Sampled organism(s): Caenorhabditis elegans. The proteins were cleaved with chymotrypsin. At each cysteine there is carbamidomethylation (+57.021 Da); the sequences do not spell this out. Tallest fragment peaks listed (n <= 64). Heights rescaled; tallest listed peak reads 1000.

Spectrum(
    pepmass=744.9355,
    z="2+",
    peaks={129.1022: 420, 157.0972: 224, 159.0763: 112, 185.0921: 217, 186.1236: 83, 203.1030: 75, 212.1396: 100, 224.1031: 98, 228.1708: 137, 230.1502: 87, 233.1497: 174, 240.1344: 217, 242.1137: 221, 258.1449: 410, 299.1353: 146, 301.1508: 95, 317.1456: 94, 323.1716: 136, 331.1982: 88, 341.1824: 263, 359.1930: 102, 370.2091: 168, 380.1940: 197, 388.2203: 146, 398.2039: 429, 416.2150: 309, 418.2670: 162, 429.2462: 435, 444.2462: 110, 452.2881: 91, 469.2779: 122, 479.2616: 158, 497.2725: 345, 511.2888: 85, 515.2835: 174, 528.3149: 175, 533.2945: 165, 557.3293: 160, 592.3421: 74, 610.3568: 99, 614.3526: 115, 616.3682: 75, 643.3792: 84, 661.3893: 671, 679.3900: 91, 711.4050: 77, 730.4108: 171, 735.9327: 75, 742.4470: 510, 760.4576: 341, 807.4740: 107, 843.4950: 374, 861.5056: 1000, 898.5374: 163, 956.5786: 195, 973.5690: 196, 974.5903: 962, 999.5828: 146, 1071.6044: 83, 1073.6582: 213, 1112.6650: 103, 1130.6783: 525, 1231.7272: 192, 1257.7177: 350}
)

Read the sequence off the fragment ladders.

The precursor m/z of 744.9355 at charge 2+ translates to a neutral mass of 1487.856 Da.

y ladder from the C-terminus, baseline water + proton = 19.018:
y2 233.1497: +214.1319 = tentatively L/I + T, order unknown
y4 418.2670: +185.1173 = tentatively G + K, order unknown
y5 533.2945: +115.0275 = D
y6 661.3893: +128.0948 = K
y7 760.4576: +99.0683 = V
y8 861.5056: +101.0480 = T
y9 974.5903: +113.0847 = L/I
y10 1073.6582: +99.0679 = V
y11 1130.6783: +57.0201 = G
y12 1231.7272: +101.0489 = T
Gap between the last y ion and the whole peptide (MH+): 257.14 = tentatively E + K, or R + T, order unknown

We read the b series from the N-terminus, starting from a proton (1.007):
b? 157.0972: +156.0899 = tentatively R, or G + V, order unknown
b? 258.1449: +101.0477 = T
b? 359.1930: +101.0481 = T
b? 416.2150: +57.0220 = G
b? 515.2835: +99.0685 = V
b? 956.5786: +441.2951 = a gap that this step does not resolve
b? 1071.6044: +115.0258 = D

Combined: {156.0899}TTGVLTVKD{185.1173}{214.1319}. These steps give only the mass of each gap. L is written for L/I.

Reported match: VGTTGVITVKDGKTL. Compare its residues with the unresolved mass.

VG accounts for the 156.0899 gap (calc. 156.090).
GK accounts for the 185.1173 gap (calc. 185.116).
TL accounts for the 214.1319 gap (calc. 214.132).
Total: 1487.856 Da calculated, 1487.856 Da from the precursor.

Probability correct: 99%
Assignments:
* 233.1497 = y2
* 418.2670 = y4
* 533.2945 = y5
* 661.3893 = y6
* 760.4576 = y7
* 861.5056 = y8
* 974.5903 = y9
* 1073.6582 = y10
* 1130.6783 = y11
* 1231.7272 = y12
* 616.3682 = y12^2
* 157.0972 = b2
* 258.1449 = b3
* 359.1930 = b4
* 416.2150 = b5
* 515.2835 = b6
* 956.5786 = b10
* 1071.6044 = b11
* 679.3900 = b14^2
* 643.3792 = y6-H2O
* 742.4470 = y7-H2O
* 843.4950 = y8-H2O
* 1112.6650 = y11-H2O
* 557.3293 = y11-NH3^2
* 240.1344 = b3-H2O
* 341.1824 = b4-H2O
* 398.2039 = b5-H2O
* 497.2725 = b6-H2O
* 610.3568 = b7-H2O
* 711.4050 = b8-H2O
* 129.1022 = a2
* 230.1502 = a3
* 331.1982 = a4
* 388.2203 = a5
* 735.9327 = parent-H2O^2
* 159.0763 = int(GT)
* 185.0921 = int(TT-H2O)
* 186.1236 = int(GK)
* 203.1030 = int(TT)
* 228.1708 = int(VK)
* 301.1508 = int(KDG)
* 317.1456 = int(GTTG)
* 429.2462 = int(KDGK)
* 444.2462 = int(TVKD)